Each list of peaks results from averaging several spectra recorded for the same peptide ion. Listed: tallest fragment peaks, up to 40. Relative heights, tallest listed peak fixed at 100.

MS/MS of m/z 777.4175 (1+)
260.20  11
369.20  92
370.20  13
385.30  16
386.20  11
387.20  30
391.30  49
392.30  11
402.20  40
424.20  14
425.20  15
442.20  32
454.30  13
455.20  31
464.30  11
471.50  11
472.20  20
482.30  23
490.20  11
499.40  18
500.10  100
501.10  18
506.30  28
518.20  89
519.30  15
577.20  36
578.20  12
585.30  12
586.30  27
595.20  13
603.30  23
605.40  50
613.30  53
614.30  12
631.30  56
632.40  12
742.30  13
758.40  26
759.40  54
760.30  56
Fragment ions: 260.20 -> y2, 369.20 -> b4-H2O, 370.20 -> b4-H2O iso1, 387.20 -> b4, 391.30 -> y3, 392.30 -> y3 iso1, 490.20 -> a5, 500.10 -> b5-H2O, 501.10 -> b5-H2O iso1, 506.30 -> y4, 518.20 -> b5, 519.30 -> b5 iso1, 577.20 -> y5, 578.20 -> y5 iso1, 603.30 -> a6, 613.30 -> b6-H2O, 614.30 -> b6-H2O iso1, 631.30 -> b6, 632.40 -> b6 iso1, 759.40 -> p-H2O
Candidates, best first:
1. SLADMIK [high]
Chemical formula: C33H60N8O11S | Theoretical neutral mass: 776.4102 Da | Protein match: DNA-directed RNA polymerase subunit beta' (rpoC, P0A8T7) | Residues: 326-332 | Organism: Escherichia coli | Stretches of unproven order: S1-L2

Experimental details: The sample under study is from Escherichia coli. Fragmented by CID. Expect fragment mass errors of up to 0.5 m/z.